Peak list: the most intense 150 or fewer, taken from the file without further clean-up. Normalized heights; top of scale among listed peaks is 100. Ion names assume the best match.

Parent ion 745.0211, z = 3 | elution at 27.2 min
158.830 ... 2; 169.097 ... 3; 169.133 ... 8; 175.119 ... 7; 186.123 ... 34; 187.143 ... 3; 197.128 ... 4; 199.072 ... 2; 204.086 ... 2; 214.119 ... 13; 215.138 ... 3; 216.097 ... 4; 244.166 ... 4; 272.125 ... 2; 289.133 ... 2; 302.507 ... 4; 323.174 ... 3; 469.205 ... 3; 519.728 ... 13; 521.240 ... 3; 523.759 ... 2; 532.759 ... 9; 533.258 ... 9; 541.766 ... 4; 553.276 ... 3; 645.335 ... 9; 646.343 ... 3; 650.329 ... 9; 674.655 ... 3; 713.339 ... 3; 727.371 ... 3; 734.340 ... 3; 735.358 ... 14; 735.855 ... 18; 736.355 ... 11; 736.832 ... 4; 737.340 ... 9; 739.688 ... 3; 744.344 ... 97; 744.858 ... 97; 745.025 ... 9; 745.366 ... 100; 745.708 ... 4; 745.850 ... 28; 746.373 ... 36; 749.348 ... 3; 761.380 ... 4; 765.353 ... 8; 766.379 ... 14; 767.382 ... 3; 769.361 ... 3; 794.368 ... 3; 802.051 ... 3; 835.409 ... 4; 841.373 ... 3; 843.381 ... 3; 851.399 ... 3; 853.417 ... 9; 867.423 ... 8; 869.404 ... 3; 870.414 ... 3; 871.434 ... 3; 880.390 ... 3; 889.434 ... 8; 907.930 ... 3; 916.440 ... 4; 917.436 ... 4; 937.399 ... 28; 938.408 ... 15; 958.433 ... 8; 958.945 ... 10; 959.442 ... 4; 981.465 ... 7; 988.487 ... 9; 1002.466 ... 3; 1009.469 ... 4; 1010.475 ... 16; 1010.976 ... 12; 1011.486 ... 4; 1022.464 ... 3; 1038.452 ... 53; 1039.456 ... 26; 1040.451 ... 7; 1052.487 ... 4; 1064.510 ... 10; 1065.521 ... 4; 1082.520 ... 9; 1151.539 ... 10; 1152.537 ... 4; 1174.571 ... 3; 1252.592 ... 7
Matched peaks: 1038.452 [y9] | 186.123 [a2] | 937.399 [y8] | 1039.456 [y9 iso1] | 1010.475 [y18^2] | 938.408 [y8 iso1] | 766.379 [b7] | 214.119 [b2] | 519.728 [y9^2] | 1010.976 [y18^2 iso1] | 1064.510 [b10-18] | 1151.539 [y10] | 533.258 [b10-17^2] | 532.759 [b10-18^2] | 745.025 [parent^3] | 853.417 [b8] | 650.329 [y5] | 1082.520 [b10] | 958.433 [y17-17^2] | 765.353 [y6] | 1252.592 [y11] | 1040.451 [y9 iso2] | 981.465 [b9] | 1011.486 [y18^2 iso2] | 1065.521 [b10-18 iso1] | 835.409 [b8-18] | 1152.537 [y10 iso1] | 197.128 [internal TL-18] | 541.766 [b10^2] | 916.440 [y16^2] | 216.097 [internal SQ] | 767.382 [b7 iso1] | 469.205 [y8^2] | 187.143 [internal TL-28] | 880.390 [y7] | 521.240 [b5-18] | 215.138 [internal TL] | 749.348 [b7-17] | 734.340 [y13^2] | 907.930 [y16-17^2] | 289.133 [internal C[Carbamidomethyl]K]
Plausible peptides: {"NVSTHNISQTLTGDDNTC[Carbamidomethyl]KK": "almost certain, 99%"}
Formula: C89H149N29O36S; Monoisotopic mass: 2232.0441 Da; Precursor error: -1.2 ppm; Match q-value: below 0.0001; Observed mass: 2232.041 Da; Order not fixed by the main ion series: N1-V2, S3-T4, H5-I7, N16-K20

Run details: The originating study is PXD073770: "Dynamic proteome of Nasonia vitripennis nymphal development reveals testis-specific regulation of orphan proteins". The sample comes from Nasonia vitripennis. Proteolytic enzyme: trypsin. Spectra were acquired on Q Exactive HF.